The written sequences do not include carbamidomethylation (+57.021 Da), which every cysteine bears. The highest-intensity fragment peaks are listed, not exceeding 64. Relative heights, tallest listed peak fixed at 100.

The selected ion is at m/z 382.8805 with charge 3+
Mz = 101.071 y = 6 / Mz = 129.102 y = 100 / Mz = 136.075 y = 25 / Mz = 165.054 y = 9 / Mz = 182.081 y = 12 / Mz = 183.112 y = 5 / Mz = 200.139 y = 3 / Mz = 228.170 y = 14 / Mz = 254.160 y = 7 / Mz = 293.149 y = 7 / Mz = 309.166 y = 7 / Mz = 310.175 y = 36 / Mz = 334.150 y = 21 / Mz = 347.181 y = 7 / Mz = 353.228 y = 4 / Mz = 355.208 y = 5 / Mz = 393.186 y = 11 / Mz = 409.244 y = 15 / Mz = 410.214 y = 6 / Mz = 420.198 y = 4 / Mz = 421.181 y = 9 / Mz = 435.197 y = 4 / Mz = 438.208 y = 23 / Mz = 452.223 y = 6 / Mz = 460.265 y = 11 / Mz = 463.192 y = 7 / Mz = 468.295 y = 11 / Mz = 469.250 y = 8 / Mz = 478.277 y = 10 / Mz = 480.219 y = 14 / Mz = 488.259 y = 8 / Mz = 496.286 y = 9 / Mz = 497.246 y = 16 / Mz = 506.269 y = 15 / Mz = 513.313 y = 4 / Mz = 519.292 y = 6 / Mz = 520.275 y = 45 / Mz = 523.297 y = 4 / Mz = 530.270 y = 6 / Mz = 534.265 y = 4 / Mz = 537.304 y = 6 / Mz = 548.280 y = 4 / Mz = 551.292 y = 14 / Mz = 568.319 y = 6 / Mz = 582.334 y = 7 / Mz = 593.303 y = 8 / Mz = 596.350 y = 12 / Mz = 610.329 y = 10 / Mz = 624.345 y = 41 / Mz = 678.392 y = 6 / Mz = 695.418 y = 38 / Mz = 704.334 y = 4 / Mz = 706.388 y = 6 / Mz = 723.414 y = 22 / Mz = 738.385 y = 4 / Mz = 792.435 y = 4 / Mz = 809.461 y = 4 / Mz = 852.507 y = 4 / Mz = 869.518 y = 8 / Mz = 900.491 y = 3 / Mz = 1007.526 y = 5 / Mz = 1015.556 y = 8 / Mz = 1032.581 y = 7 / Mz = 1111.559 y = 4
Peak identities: 182.081 [y1+ +Y] | 310.175 [y2+ +K] | 409.244 [y3+ +V] | 537.304 [y4+ +Q] | 1032.581 [y8+] | 497.246 [b4+] | 610.329 [b5+ +L] | 738.385 [b6+ +Q] | 293.149 [y2-NH3+] | 519.292 [y4-H2O+] | 520.275 [y4-NH3+] | 1015.556 [y8-NH3+] | 480.219 [b4-NH3+] | 593.303 [b5-NH3+] | 469.250 [a4+] | 582.334 [a5+] | 496.286 [internal-PREL] | 624.345 [internal-PRELQ] | 723.414 [internal-PRELQV] | 101.071 [imm Q] | 136.075 [imm Y]
Rank 1: NPRELQVKY (99%)
Modifications: none | Backbone bonds with an ion: 6 of 8 | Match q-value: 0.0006 | From protein: Modulator of apoptosis 1 (MOAP1, Q96BY2) | Protein positions: 246-254 | Measured neutral mass: 1145.620 Da | Order taken from the database: P2-E4

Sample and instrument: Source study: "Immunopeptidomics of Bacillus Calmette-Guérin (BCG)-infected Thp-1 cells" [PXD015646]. Recorded for this sample: organism: Homo sapiens infected with Mycobacterium bovis BCG; strain: THP-1; material: macrophage-like cells (PMA-differentiated); treatment: infection with BCG-GFP; extract: HLA class I-bound peptides (W6/32 immunoprecipitation); fraction: pooled even HPLC fractions. Which protease was used? None; the peptides were measured undigested. What were the spectra measured on? Orbitrap Fusion Lumos.